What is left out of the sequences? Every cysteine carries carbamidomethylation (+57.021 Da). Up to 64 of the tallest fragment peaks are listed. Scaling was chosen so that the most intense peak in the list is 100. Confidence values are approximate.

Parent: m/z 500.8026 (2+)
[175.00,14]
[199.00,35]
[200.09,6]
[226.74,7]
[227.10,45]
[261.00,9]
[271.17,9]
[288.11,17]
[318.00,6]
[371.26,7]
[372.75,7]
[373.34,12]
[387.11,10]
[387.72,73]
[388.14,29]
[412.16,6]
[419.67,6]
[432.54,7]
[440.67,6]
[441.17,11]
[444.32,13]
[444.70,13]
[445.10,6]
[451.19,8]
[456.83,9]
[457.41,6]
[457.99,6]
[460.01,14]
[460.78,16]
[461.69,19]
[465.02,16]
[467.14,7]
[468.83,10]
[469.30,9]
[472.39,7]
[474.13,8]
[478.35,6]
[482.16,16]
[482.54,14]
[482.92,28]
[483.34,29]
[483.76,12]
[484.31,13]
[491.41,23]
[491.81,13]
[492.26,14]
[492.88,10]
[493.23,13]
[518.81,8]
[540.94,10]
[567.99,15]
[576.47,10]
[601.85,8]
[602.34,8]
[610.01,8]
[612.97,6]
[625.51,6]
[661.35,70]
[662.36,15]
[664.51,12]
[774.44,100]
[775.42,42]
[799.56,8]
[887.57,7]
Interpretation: LLICNVIR (near certain)
PTMs: only the fixed ones
Theoretical neutral mass: 999.5899 Da
Backbone bonds with an ion: 6 of 7
Protein match: Bifunctional aldehyde-alcohol dehydrogenase AdhE (adhE, P0A9Q8)
Position in protein: 743-750
Species: Escherichia coli
Annotation: 175.00 -> y1, 199.00 -> a2, 227.10 -> b2, 271.17 -> y2-17, 288.11 -> y2, 387.11 -> y3, 387.72 -> y6^2, 444.32 -> y7^2, 482.16 -> b4-18, 491.81 -> precursor-18^2, 661.35 -> y5, 662.36 -> y5 13C, 774.44 -> y6, 775.42 -> y6 13C, 887.57 -> y7

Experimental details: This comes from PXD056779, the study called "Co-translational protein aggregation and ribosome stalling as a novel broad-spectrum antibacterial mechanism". The sample was taken from Escherichia coli. Experimental condition: material: cells. For digestion, trypsin was used. Spectra were acquired on LTQ Orbitrap Elite. Fragment m/z values are accurate only to about 0.5.